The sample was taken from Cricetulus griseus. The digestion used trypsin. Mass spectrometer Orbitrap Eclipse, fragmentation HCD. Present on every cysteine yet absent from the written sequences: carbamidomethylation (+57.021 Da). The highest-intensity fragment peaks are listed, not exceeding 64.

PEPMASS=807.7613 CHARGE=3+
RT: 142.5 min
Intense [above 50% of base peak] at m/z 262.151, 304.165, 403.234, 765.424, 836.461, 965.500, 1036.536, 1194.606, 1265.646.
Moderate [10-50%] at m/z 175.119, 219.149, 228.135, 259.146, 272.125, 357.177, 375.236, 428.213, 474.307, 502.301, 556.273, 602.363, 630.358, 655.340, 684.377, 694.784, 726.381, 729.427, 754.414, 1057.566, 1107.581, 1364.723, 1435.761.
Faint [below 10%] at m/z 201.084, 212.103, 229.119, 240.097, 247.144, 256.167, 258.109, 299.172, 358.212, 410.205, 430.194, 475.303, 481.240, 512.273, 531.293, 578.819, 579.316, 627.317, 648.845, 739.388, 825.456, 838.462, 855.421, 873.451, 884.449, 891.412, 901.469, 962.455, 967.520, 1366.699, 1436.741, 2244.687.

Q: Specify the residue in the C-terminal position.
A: Arginine (R)

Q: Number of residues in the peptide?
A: Peptide length = 24 residues.

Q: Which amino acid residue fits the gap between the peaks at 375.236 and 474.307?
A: The residue matching the gap of 99.071 is valine (V), residue mass 99.068.

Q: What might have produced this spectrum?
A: GVFVVGAVEQAVASAAEAYQVLSR
Confidence in the match: very high

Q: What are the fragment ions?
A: 175.119 = y1 +R | 262.151 = y2 +S | 375.236 = y3 +L | 474.307 = y4 +V | 602.363 = y5 +Q | 765.424 = y6 +Y | 836.461 = y7 +A | 965.500 = y8 +E | 1036.536 = y9 +A | 1107.581 = y10 +A | 1194.606 = y11 +S | 1265.646 = y12 +A | 1364.723 = y13 +V | 1435.761 = y14 +A | 304.165 = b3 +GVF | 403.234 = b4 +V | 502.301 = b5 +V | 630.358 = b7 +GA | 729.427 = b8 +V | 1057.566 = b11 +EQA | 358.212 = y3-NH3 | 219.149 = internal VF-CO | 228.135 = internal QV | 229.119 = internal VE | 240.097 = internal EQ-H2O | 247.144 = internal VF | 256.167 = internal VVG | 258.109 = internal EQ | 272.125 = internal AAE | 299.172 = internal QAV | 357.177 = internal VEQ | 428.213 = internal AVEQ

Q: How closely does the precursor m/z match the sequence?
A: The expected m/z is 807.7639, making the error -3.3 ppm.

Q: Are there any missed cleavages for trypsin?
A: No.